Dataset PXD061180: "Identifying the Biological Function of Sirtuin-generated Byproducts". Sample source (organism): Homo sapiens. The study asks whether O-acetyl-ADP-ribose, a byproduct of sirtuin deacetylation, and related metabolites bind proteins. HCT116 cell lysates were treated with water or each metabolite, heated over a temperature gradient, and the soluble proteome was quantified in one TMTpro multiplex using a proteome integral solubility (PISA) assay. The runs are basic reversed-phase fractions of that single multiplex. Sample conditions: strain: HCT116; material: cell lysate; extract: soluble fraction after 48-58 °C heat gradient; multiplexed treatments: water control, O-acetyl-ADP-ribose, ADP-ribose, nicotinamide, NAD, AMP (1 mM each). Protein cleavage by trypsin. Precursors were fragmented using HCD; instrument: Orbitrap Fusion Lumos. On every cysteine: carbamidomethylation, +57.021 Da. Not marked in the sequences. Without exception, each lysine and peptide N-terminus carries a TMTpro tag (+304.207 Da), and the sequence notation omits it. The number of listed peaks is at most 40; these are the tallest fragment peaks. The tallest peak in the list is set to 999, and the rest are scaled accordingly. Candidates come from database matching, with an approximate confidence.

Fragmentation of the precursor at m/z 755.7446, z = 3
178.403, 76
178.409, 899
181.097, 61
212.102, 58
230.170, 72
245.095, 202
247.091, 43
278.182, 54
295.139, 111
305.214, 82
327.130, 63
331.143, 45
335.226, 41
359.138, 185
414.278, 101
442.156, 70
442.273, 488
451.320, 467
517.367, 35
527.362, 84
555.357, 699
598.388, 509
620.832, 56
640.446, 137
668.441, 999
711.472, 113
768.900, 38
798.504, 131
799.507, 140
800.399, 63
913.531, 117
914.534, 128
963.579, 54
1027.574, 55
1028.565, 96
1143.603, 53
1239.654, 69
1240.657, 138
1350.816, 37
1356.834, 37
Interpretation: HLIPM[+15.9949]NPNDDSLFK - 99%
Modifications: oxidation on M5 | Bond coverage: 10 of 13 | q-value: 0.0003 | Measured neutral mass: 2264.212 Da
Peak annotations: {"668.441": "b3", "555.357": "b2", "598.388": "y2", "442.273": "b1", "451.320": "y1", "245.095": "internal-PM[+15.9949]", "359.138": "internal-PM[+15.9949]N", "640.446": "a3", "798.504": "y4", "914.534": "y5 M+1", "913.531": "y5", "711.472": "y3", "414.278": "a1", "1028.565": "y6", "527.362": "a2", "305.214": "tag ion", "442.156": "internal-PNDD", "1239.654": "y8", "327.130": "internal-PND", "212.102": "internal-NP", "278.182": "b2^2"}